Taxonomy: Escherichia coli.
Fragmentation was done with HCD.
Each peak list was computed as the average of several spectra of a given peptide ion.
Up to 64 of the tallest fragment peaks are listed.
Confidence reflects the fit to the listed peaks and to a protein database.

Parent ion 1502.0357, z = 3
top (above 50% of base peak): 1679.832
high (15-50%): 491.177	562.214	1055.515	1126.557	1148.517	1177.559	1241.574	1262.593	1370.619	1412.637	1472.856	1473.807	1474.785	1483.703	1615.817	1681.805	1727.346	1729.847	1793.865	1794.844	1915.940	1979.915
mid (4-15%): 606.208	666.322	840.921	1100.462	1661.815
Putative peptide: APDYDDWSTPSELGHAGLN[Deamidated]GDILVWNPVLEDAFELSSM[Oxidation]GIR
Confidence: 0.90
PTMs: deamidation on N19 and oxidation on M38; Molecular formula: C200H295N49O68S; Explained intensity: 66%; Bonds covered: 11 of 40; Protein: Aspartate--ammonia ligase (asnA, P00963); Species: Escherichia coli; Residues whose order the peaks leave open: A1-D5, D6-T9, P10-D21, I22-W25, P27-V28, F33-L35, S36-R41
Peak assignments:
| m/z | ion |
|---|---|
| 1679.832 | y15 |
| 1615.817 | y15-CH4SO |
| 1483.703 | y13 |
| 1793.865 | y16 |
| 1370.619 | y12 |
| 1794.844 | y16+i |
| 1241.574 | y11 |
| 1126.557 | y10 |
| 491.177 | int(PDYD) |
| 1055.515 | y9 |
| 1729.847 | y16-CH4SO |
| 1915.940 | y17-CH4SO |
| 1727.346 | y32(2+) |
| 562.214 | b5 |
| 1661.815 | y15-H2O |
| 1100.462 | b21(2+) |
| 606.208 | int(PDYDD) |
| 666.322 | y6 |